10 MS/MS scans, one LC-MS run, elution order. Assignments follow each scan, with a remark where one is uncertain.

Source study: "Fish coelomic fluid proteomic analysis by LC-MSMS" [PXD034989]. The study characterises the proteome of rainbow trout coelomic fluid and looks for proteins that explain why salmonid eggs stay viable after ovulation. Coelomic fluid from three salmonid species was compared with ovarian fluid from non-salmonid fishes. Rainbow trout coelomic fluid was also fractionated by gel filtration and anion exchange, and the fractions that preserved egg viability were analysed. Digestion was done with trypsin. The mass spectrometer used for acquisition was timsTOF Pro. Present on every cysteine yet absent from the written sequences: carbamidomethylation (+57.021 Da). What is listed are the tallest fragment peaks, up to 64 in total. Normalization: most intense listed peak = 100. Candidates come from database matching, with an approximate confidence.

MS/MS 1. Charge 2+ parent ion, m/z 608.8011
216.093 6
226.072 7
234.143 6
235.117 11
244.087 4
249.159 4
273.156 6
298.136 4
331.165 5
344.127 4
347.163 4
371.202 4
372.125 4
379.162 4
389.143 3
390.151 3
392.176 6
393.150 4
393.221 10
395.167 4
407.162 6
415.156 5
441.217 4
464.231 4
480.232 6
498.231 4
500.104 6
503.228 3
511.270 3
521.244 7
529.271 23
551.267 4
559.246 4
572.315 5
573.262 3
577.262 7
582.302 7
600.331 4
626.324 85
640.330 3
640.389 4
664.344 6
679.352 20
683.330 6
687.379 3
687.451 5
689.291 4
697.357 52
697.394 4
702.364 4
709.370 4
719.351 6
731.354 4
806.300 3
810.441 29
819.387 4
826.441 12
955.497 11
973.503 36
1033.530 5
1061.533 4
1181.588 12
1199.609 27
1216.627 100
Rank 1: DQYLAPHGTSK
Reliability: 0.99
Theoretical neutral mass: 1215.5884 Da
Error: -0.6 ppm
Neutral mass: 1215.588 Da
Interpreted peaks:
ion	m/z
y2+ +SK	234.143
y5+ +HGT	529.271
y6+ +P	626.324
y7+ +A	697.357
y8+ +L	810.441
y9+ +Y	973.503
y7-H2O+	679.352
y9-H2O+	955.497
b3-H2O+	389.143
b5-H2O+	573.262
a2+	216.093
a3+	379.162
internal PH	235.117

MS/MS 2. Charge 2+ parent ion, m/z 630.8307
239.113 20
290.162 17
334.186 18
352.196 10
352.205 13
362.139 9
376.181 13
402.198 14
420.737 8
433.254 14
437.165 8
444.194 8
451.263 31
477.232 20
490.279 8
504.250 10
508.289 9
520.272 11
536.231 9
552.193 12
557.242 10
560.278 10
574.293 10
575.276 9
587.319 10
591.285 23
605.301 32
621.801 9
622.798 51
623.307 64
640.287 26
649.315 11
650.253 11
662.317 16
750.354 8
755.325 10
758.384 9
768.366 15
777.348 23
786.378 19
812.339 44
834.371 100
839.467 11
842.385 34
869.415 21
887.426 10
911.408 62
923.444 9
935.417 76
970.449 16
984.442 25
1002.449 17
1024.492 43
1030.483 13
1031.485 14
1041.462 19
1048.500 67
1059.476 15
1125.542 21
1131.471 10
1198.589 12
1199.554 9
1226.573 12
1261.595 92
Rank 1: VILTGDASGGSGAR
Reliability: 0.99
Theoretical neutral mass: 1259.6470 Da
Error: -0.1 ppm
Neutral mass: 1259.647 Da
Interpreted peaks:
ion	m/z
y6+	504.250
y7+ +S	591.285
y8+ +A	662.317
y9+ +D	777.348
y10+ +G	834.371
y11+ +T	935.417
y12+ +L	1048.500
y12-H2O+	1030.483
y12-H2O+ iso1	1031.485

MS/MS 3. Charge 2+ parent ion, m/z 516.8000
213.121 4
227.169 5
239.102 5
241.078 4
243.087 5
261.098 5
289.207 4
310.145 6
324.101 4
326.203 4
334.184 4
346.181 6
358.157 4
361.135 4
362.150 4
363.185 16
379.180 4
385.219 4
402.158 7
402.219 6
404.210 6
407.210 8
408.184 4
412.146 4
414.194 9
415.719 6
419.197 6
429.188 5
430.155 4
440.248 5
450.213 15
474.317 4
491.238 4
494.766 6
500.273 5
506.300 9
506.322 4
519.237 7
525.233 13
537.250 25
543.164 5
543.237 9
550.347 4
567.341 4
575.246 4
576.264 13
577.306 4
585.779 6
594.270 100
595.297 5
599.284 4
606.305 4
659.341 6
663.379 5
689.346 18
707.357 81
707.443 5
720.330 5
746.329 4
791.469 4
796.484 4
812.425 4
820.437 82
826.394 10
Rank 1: VILIGSSSEK
Reliability: 0.99
Theoretical neutral mass: 1031.5863 Da
Error: -0.8 ppm
Neutral mass: 1031.585 Da
Interpreted peaks:
ion	m/z
y3+ +SEK	363.185
y4+ +S	450.213
y5+ +S	537.250
y6+ +G	594.270
y7+ +I	707.357
y8+ +L	820.437
y5-H2O+	519.237
y6-H2O+	576.264
y7-H2O+	689.346

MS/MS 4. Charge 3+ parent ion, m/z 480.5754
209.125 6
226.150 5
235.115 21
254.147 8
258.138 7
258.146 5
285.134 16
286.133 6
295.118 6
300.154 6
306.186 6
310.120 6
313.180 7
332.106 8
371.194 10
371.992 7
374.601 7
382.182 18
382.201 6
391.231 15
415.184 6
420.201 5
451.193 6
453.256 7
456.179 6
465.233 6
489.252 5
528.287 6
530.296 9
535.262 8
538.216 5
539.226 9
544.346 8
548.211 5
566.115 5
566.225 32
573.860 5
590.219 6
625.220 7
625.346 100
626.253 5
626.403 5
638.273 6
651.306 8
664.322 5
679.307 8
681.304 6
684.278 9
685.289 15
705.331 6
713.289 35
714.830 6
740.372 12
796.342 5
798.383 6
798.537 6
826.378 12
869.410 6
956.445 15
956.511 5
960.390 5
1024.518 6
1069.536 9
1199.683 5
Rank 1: LAGELSEDPHFPK
Reliability: 0.99
Theoretical neutral mass: 1438.7092 Da
Error: -3.4 ppm
Neutral mass: 1438.704 Da
Interpreted peaks:
ion	m/z
y3+ +FPK	391.231
y4+ +H	528.287
y5+ +P	625.346
y5++	313.180
y6+ +D	740.372
y7+ +E	869.410
y8+ +S	956.445
y9+ +L	1069.536
y9++	535.262
b4+	371.194
internal GEL	300.154
internal SED	332.106

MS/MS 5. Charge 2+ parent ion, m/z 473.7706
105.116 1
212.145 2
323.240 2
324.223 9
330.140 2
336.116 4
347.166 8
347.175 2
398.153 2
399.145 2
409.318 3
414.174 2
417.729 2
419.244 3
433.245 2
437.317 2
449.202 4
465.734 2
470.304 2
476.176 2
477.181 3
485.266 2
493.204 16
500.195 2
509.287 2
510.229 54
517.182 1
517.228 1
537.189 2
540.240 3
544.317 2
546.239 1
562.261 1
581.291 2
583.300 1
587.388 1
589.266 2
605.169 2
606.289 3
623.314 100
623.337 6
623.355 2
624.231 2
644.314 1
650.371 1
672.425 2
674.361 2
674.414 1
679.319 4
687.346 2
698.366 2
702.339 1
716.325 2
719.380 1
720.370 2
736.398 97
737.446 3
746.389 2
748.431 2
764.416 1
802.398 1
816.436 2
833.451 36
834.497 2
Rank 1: LPLLYGDR
Reliability: 0.99
Theoretical neutral mass: 945.5284 Da
Error: -1.8 ppm
Neutral mass: 945.527 Da
Interpreted peaks:
ion	m/z
y3+ +GDR	347.166
y4+ +Y	510.229
y5+ +L	623.314
y6+ +L	736.398
y7+ +P	833.451
b3+ +LPL	324.223
y3-NH3+	330.140
y4-NH3+	493.204
y5-NH3+	606.289
internal YGD	336.116
internal LYGD	449.202

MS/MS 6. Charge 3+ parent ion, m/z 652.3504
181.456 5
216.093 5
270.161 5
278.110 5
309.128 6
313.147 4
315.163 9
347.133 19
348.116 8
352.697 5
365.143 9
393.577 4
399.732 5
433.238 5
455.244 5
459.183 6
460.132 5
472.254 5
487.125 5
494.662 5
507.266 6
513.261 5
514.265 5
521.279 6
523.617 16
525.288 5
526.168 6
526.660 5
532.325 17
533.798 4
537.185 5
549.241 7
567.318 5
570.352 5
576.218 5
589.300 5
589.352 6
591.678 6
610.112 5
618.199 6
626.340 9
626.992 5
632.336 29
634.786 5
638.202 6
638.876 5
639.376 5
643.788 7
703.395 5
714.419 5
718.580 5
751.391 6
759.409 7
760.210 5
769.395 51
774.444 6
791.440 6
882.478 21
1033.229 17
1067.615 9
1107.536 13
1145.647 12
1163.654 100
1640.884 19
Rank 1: NTVYNSLPAIIHGNVNTK
Reliability: 0.90
Theoretical neutral mass: 1954.0272 Da
Error: +1.1 ppm
Neutral mass: 1954.029 Da
Interpreted peaks:
ion	m/z
y6+	632.336
y7+ +H	769.395
y8+ +I	882.478
y10++ +AI	533.798
y11+ +P	1163.654
y12++ +L	638.876
y15+ +YNS	1640.884
b3+ +NTV	315.163
y7-H2O+	751.391
y8-NH3++	433.238
y10-NH3++	525.288
y11-H2O+	1145.647
internal HGN	309.128
internal YNS-H2O	347.133
internal YNS	365.143
internal PAIIH	532.325
y12++ iso1	639.376

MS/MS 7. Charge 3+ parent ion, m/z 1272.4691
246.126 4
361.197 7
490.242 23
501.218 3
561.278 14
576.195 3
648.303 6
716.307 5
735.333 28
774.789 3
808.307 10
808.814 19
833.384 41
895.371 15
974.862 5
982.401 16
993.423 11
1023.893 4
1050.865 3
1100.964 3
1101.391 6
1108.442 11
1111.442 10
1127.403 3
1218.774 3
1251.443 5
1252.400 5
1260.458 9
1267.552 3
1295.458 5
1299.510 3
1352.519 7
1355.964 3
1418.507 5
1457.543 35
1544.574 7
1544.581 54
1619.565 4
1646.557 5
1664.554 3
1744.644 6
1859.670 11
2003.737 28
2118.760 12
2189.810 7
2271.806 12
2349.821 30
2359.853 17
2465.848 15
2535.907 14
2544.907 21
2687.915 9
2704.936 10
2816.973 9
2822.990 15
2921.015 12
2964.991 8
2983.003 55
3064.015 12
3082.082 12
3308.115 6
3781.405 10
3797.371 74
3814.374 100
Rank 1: CIPESFVCDGDADCADGSDEASCGEESCSSAEWR
Reliability: 0.99
Theoretical neutral mass: 3814.3706 Da
Error: +3.9 ppm
Neutral mass: 3814.385 Da
Interpreted peaks:
ion	m/z
y2+ +WR	361.197
y3+ +E	490.242
y4+ +A	561.278
y5+ +S	648.303
y6+ +S	735.333
y7+ +C	895.371
y8+ +S	982.401
y9+ +E	1111.442
y12+ +CGE	1457.543
y13+ +S	1544.574
y14++ +A	808.307
y15+ +E	1744.644
y16+ +D	1859.670
y18+ +GS	2003.737
y19+ +D	2118.760
y20+ +A	2189.810
y21+ +C	2349.821
y23+ +AD	2535.907
y26+ +DGD	2822.990
y27+ +C	2983.003
y28+ +V	3082.082
b7+	833.384
b8+ +C	993.423
b9+ +D	1108.442
b21+	2271.806
b25+	2704.936
b27+ +ES	2921.015
y19-H2O++	1050.865
y27-H2O+	2964.991
y28-H2O+	3064.015
b6-H2O+	716.307
b31-H2O+	3308.115
a2+	246.126
y14++ iso1	808.814

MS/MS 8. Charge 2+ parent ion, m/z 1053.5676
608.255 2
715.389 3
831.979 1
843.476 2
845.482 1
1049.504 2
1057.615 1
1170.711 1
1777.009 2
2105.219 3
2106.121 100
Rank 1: SQDLSEYILTLKPACVIR
Reliability: 0.90
Theoretical neutral mass: 2105.1191 Da
Error: +0.7 ppm
Neutral mass: 2105.121 Da
Interpreted peaks:
ion	m/z
y6+	715.389
y7+ +K	843.476
y9+ +TL	1057.615
y10+ +L	1170.711
y14++	831.979
b9+	1049.504
prec+	2106.121

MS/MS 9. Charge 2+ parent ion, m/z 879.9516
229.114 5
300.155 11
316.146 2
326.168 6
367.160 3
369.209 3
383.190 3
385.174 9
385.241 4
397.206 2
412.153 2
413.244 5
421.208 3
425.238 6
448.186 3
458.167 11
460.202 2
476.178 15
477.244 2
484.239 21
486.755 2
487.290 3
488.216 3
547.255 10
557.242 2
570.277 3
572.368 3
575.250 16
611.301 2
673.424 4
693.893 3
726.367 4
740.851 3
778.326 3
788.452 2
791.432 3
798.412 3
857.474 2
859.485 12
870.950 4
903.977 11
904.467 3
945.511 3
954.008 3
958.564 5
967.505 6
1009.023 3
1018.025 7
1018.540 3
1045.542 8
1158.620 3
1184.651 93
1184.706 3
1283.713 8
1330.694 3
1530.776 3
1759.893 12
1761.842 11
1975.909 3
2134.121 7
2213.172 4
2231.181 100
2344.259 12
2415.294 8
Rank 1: DLSCVPEVADTLAAVAK
Reliability: 0.99
Theoretical neutral mass: 1757.8870 Da
Error: +1.0 ppm
Neutral mass: 1757.889 Da
Interpreted peaks:
ion	m/z
y6+	572.368
y7+ +T	673.424
y8+ +D	788.452
y9+ +A	859.485
y10+ +V	958.564
y12+ +PE	1184.651
y13+ +V	1283.713
y15+ +SC	1530.776
b2+ +DL	229.114
b3+ +S	316.146
b4+ +C	476.178
b5+ +V	575.250
b4-H2O+	458.167
b5-H2O+	557.242
a4+	448.186
a5+	547.255
prec-H2O++	870.950
internal EVA	300.155
internal VPE	326.168
internal PEVA	397.206
internal VPEV	425.238

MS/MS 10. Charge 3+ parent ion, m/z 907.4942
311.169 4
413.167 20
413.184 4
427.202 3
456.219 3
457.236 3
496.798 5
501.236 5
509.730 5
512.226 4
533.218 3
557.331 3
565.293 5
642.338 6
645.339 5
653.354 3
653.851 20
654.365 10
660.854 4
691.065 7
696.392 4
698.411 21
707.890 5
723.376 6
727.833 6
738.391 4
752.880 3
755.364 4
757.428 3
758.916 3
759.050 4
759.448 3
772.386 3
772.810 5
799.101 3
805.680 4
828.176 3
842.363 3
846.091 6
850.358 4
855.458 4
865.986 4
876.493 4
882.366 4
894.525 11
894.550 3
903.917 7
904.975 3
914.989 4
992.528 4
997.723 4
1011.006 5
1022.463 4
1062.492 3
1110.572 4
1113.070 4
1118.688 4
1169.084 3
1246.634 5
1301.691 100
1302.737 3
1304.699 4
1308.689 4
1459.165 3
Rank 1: KLDIDIPVPADEIPGGVDSEISLSLK
Reliability: 0.60
Could also be: another sequence or form (0.40)
Neutral mass: 2719.461 Da
Interpreted peaks:
ion	m/z
y8+	876.493
y13+	1301.691
y14++ +I	707.890
b6+	698.411
b8+ +PV	894.525
b12++	653.851
b14++ +IP	758.916
y13-H2O++	642.338
y18-H2O++	904.975
b12-NH3++	645.339
internal PGGV	311.169
internal PADE	413.167